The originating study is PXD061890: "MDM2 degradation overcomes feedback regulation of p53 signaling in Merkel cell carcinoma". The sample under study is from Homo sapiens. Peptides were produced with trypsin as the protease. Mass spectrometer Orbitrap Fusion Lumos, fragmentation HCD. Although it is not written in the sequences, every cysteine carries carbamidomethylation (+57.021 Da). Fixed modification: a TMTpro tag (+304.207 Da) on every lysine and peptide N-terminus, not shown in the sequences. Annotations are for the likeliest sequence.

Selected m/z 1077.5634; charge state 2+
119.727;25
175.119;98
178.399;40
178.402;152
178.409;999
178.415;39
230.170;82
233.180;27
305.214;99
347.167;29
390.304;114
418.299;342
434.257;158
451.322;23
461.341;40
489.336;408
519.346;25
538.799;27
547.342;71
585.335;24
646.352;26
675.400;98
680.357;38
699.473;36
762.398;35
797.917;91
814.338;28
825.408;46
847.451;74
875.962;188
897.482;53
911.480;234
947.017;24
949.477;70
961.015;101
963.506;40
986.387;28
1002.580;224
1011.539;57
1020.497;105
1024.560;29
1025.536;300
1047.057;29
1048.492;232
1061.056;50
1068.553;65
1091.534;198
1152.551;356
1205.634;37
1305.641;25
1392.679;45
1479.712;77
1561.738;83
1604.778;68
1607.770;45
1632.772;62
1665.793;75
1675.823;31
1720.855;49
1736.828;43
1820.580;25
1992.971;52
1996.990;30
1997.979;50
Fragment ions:
434.257 b1+
305.214 whole tag
175.119 y1+
675.400 b3+
1479.712 y14+
547.342 b2+
949.477 y9+
1068.553 prec-H2O++
1720.855 y16+
1607.770 y15+
1392.679 y13+
963.506 b6+
1205.634 b8+
347.167 y3+
646.352 y6+
519.346 a2+
1305.641 y12+
Plausible peptides:
* EIQSSNLETAMSVIGDR: 90%
Mods: only the fixed ones | Calculated monoisotopic mass: 2153.0959 Da | Precursor mass error: +7.6 ppm | Intensity explained: 16% | From protein: Huntingtin-interacting protein K (HYPK, Q9NX55) | Protein positions: 46-62 | Taxon: Homo sapiens | Measured neutral mass: 2153.112 Da | Order not shown by the fragments: L7-E8, T9-M11, S12-I14, G15-D16